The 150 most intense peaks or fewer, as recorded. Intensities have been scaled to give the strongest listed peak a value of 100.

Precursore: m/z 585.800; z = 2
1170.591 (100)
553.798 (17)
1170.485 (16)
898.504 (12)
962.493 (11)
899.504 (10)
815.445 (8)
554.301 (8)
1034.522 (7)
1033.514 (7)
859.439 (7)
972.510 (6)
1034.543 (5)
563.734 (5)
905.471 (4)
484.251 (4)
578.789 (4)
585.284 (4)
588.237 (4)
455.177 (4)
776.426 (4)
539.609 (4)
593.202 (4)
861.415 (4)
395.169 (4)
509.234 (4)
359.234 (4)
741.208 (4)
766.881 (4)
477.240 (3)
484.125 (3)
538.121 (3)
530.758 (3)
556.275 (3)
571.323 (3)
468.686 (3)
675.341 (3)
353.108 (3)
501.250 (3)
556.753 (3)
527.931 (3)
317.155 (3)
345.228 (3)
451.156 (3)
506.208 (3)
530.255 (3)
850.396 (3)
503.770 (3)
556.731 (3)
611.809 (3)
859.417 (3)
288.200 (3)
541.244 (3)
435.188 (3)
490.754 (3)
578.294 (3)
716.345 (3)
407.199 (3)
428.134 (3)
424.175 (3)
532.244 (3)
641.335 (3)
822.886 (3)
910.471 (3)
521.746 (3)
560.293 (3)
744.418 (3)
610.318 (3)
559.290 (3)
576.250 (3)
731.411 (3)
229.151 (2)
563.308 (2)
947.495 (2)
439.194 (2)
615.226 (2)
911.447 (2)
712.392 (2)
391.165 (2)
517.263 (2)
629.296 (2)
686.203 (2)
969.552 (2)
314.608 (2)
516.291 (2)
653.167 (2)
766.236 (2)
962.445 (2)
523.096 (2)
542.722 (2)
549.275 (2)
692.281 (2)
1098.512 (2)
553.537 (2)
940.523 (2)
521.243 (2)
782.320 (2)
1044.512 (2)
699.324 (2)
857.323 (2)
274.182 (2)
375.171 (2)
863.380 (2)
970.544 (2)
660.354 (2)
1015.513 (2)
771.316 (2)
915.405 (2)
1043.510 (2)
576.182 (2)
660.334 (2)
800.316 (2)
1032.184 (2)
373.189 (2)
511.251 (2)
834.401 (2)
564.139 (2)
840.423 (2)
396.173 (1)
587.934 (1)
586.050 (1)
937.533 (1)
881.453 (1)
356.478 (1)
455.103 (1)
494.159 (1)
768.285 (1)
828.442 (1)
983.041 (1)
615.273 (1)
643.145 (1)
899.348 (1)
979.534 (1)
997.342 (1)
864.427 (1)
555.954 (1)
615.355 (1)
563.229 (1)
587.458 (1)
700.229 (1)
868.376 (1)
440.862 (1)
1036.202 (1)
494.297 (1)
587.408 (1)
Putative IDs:
- HAGELEVIM[Oxidation]R 90%
Modified residues: oxidation on M9; Formula: C49H83N15O16S; Calculated monoisotopic mass: 1169.5863 Da; Share of listed intensity explained: 32%; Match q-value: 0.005; Neutral mass: 1169.585 Da
Ion assignments:
prec: 1170.59
prec-CH4SO 2+: 553.80
y8: 962.49
prec-CH4SO 2+ M+1: 554.30
y9 M+1: 1034.52
y9: 1033.51
y7: 905.47
y6: 776.43
b4: 395.17
y9 2+: 517.26
y4-H2O: 516.29
y9-H2O: 1015.51
b4 M+1: 396.17

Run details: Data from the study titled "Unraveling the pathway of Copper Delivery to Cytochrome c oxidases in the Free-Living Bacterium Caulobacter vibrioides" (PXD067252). Biological source: Caulobacter vibrioides NA1000. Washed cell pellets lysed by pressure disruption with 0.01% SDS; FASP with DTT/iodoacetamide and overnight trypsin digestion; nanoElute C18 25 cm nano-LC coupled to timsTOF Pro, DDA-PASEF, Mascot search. Experimental condition: strain: NA1000; material: whole cells. Proteolytic enzyme: trypsin. Spectra from timsTOF Pro.